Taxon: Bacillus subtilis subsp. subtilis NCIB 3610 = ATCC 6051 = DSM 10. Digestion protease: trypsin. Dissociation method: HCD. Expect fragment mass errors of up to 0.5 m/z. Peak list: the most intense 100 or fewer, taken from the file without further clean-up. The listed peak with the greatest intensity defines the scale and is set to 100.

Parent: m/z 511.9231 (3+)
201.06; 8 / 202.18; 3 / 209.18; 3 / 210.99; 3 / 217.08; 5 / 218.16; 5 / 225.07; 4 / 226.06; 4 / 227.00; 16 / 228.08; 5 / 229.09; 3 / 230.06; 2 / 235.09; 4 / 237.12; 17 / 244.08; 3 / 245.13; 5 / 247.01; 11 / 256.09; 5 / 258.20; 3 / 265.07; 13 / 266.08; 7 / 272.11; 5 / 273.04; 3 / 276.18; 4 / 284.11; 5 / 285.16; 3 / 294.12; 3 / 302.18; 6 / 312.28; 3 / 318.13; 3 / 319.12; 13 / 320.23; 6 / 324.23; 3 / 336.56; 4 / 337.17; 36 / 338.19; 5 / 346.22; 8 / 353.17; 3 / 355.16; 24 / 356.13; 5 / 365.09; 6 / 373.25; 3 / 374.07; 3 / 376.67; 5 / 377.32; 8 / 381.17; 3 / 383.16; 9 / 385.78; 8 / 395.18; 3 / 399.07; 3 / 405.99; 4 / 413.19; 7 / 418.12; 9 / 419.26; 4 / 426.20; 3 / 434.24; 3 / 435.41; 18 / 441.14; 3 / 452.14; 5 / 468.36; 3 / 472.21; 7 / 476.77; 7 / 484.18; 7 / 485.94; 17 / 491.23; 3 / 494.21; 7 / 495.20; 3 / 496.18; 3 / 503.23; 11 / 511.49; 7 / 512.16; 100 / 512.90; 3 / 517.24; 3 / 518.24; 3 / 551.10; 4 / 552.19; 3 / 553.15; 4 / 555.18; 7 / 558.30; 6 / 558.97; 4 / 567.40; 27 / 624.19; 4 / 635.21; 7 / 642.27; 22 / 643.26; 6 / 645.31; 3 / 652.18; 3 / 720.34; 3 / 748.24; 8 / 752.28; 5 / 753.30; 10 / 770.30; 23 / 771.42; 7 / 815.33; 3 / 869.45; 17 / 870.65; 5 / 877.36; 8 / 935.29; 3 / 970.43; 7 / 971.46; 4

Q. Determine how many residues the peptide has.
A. Peptide length = 14 residues.

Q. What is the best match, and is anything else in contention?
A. EDGVYTVQSHVTAK 99%

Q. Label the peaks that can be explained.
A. 218.16 [y2], 319.12 [y3], 418.12 [y4], 555.18 [y5], 642.27 [y6], 770.30 [y7], 385.78 [y7^2], 869.45 [y8], 435.41 [y8^2], 970.43 [y9], 485.94 [y9^2], 567.40 [y10^2], 645.31 [y12^2], 227.00 [b2-18], 383.16 [b4-18 or b7^2], 643.26 [y6+i], 771.42 [y7+i], 870.65 [y8+i], 971.46 [y9+i]